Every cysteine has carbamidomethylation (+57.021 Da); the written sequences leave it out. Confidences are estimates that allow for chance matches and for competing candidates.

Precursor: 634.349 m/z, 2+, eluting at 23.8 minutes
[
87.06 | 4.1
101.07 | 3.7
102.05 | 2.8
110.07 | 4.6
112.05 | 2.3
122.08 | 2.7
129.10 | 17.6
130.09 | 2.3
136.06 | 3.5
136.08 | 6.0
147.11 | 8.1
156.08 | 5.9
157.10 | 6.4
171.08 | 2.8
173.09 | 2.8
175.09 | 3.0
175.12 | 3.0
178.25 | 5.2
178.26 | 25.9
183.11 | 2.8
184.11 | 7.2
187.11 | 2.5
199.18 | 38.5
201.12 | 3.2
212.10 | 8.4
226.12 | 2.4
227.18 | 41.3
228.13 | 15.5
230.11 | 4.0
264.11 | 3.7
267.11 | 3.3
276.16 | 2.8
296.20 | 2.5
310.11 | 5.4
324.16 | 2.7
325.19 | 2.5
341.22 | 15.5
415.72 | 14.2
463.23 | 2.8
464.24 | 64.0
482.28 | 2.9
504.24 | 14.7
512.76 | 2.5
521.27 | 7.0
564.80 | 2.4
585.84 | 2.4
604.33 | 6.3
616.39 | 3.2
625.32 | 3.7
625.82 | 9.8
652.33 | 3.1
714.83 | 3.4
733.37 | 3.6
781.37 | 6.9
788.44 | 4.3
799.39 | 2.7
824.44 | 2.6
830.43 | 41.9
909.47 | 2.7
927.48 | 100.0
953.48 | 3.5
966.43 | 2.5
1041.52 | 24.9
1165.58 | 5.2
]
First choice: ILNPPETQVEK, confident
PTMs: none
Chemical formula: C56H94N14O19
Share of listed intensity explained: 72%
Backbone bonds with an ion: 7 of 10
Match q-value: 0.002
Protein match: E3 ubiquitin-protein ligase RBBP6 (RBBP6, Q7Z6E9)
Protein's organism: Homo sapiens
Measured neutral mass: 1266.683 Da
Order not shown by the fragments: T7-V9
Labelled peaks:
immonium N: 87.06
immonium Q: 101.07
immonium E: 102.05
y1-H2O: 129.10
y1-NH3: 130.09
y1: 147.11
internal-NP-CO: 184.11
a2: 199.18
internal-NP: 212.10
b2: 227.18
internal-LN: 228.13
internal-TQ: 230.11
y2: 276.16
internal-PPE: 324.16
internal-LNP: 325.19
b3: 341.22
y7^2: 415.72
y8^2: 464.24
y9-NH3^2: 512.76
y9^2: 521.27
y5: 604.33
internal-PPETQV: 652.33
y6: 733.37
y7: 830.43
y8-H2O: 909.47
y8: 927.48
y9: 1041.52

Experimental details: Source organism: Homo sapiens. Experimental condition: material: cell lysate affinity pull-down; extract: anti-HA pull-down. The proteins had been digested by trypsin. The measurements used Orbitrap Fusion Lumos as the mass spectrometer and HCD for fragmentation.